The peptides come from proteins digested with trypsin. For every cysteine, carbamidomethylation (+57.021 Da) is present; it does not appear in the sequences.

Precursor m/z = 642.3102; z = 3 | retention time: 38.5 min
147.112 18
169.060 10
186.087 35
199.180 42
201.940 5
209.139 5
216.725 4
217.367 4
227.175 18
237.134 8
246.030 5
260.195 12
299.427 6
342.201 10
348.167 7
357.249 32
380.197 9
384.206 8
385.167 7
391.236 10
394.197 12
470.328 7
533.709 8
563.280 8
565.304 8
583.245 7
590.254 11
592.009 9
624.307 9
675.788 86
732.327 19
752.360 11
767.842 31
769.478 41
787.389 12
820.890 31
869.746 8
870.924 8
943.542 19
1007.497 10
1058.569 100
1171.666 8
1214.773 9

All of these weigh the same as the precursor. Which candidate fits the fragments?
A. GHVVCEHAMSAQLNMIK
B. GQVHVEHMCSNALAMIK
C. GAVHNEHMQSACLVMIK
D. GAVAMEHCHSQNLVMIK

B. Matches (b and y ions) = 5 for A, 13 for B, 4 for C and 4 for D.

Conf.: very strong, 99%
Peaks accounted for: 147.112 [y1], 260.195 [y2], 391.236 [y3], 1007.497 [y9], 752.360 [y13^2+], 820.890 [y14^2+], 186.087 [b2], 787.389 [b7], 394.197 [b7^2+], 583.245 [b10^2+], 675.788 [b12^2+], 732.327 [b13^2+], 767.842 [b14^2+], 169.060 [b2-NH3], 209.139 [internal VH-CO], 237.134 [internal VH]